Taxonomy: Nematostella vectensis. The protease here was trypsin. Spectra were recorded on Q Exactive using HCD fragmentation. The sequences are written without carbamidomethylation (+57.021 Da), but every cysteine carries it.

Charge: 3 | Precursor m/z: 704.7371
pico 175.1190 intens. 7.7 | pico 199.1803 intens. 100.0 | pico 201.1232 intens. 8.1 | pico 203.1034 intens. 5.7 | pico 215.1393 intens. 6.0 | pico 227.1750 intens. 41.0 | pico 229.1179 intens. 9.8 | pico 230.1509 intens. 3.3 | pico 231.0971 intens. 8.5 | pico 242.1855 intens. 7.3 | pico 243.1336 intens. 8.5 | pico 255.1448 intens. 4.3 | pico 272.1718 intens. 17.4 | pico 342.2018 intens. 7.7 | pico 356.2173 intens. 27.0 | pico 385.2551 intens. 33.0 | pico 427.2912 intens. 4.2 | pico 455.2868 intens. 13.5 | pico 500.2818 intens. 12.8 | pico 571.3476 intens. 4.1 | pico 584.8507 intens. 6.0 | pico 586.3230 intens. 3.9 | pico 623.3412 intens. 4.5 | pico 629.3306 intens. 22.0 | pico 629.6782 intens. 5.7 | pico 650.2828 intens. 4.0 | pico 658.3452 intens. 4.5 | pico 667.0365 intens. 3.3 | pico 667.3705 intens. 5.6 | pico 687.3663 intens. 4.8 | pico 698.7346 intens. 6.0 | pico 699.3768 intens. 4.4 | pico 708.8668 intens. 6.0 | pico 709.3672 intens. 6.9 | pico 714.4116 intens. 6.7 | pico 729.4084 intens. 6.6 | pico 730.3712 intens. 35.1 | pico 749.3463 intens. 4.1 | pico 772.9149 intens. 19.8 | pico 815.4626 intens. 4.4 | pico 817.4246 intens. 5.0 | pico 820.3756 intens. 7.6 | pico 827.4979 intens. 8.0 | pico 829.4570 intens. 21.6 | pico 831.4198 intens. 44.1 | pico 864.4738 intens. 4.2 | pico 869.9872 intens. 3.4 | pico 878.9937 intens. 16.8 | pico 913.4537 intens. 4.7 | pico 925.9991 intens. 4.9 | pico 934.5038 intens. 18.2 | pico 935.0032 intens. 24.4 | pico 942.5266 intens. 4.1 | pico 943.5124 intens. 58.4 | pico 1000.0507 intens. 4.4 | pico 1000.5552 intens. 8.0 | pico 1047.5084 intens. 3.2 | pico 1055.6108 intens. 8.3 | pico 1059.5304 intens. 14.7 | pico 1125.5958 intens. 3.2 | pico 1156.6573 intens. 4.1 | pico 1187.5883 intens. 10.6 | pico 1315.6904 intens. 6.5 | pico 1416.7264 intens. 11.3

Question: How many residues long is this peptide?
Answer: The peptide has 18 residues.

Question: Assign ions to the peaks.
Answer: y1 +R at 175.1190, y2 +P at 272.1718, y3 +I at 385.2551, y4 +D at 500.2818, y5 +E at 629.3306, y6 +T at 730.3712, y7 +T at 831.4198, y9 +DL at 1059.5304, y10 +Q at 1187.5883, y11 +K at 1315.6904, y11(2+) at 658.3452, y12 +T at 1416.7264, y12(2+) at 708.8668, y13(2+) +K at 772.9149, y14(2+) +L at 829.4570, y15(2+) +V at 878.9937, y16(2+) +E at 943.5124, y17(2+) +I at 1000.0507, y17(3+) at 667.0365, b2 +LI at 227.1750, b3 +E at 356.2173, b4 +V at 455.2868, b10(2+) at 584.8507, b15(2+) at 864.4738, y2-NH3 at 255.1448, y15-H2O(2+) at 869.9872, y16-H2O(2+) at 934.5038, y16-NH3(2+) at 935.0032, a2 at 199.1803, a4 at 427.2912, precursor-H2O(3+) at 698.7346, int(EV-CO) at 201.1232, int(TT) at 203.1034, int(LT) at 215.1393, int(EV) at 229.1179, int(KT) at 230.1509, int(TE) at 231.0971, int(LK) at 242.1855, int(IE) at 243.1336, int(IEV) at 342.2018, y17(3+) M+1 at 667.3705, y12(2+) M+1 at 709.3672, y17(2+) M+1 at 1000.5552

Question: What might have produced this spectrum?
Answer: LIEVLKTKQDLTTEDIPR
Assignment confidence: 99%